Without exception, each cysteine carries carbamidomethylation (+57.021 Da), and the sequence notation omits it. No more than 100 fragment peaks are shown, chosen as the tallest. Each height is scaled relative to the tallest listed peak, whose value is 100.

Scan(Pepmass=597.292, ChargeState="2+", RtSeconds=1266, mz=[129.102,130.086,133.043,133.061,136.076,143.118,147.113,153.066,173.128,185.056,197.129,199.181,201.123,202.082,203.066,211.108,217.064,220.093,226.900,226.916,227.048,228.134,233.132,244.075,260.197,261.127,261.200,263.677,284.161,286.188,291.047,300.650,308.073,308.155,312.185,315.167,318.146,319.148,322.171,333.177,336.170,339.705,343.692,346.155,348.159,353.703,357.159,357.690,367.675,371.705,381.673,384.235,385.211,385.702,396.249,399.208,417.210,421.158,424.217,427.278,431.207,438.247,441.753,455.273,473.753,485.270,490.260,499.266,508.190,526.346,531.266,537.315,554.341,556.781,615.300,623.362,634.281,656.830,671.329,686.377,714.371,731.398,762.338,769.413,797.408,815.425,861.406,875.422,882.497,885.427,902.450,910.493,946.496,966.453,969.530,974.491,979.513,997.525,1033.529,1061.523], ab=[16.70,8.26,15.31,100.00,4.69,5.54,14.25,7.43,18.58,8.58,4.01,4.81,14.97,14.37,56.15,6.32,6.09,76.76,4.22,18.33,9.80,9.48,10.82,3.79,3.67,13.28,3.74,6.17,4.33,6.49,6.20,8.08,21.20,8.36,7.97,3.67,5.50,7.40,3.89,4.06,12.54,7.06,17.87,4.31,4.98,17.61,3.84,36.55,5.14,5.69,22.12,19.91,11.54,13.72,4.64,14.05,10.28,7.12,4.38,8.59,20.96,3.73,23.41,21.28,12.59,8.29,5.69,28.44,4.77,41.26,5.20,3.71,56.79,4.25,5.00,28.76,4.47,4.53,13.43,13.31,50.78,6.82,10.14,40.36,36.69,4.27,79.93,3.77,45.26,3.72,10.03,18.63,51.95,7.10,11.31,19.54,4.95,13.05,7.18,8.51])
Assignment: VQRAVCM(ox)LSN (near certain, 99%)
Theoretical neutral mass: 1192.5693 Da | Intensity explained: 55% | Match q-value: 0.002 | Order not shown by the fragments: V1-Q2
Interpreted peaks:
C(cam) immonium 133.043
y1 133.061
y2-H2O 202.082
y2-NH3 203.066
b2-NH3 211.108
y2 220.093
b2 228.134
y3-H2O 315.167
y3 333.177
internal M(ox)LS 348.159
b6++ 357.690
b3 384.235
internal CM(ox)L 421.158
a4 427.278
b7++ 431.207
b4-NH3 438.247
b4 455.273
internal CM(ox)LS 508.190
a5 526.346
b9++ 531.266
b5-NH3 537.315
b5 554.341
a6 686.377
b6 714.371
b7-CH4SO 797.408
b7 861.406
y8-CH4SO 902.450
b8-CH4SO 910.493
a8 946.496
y8 966.453
b8 974.491
b9-CH4SO 997.525
a9 1033.529
b9 1061.523

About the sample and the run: Proteins were subjected to digestion with trypsin. Fragmentation: HCD; instrument: Orbitrap Exploris 480.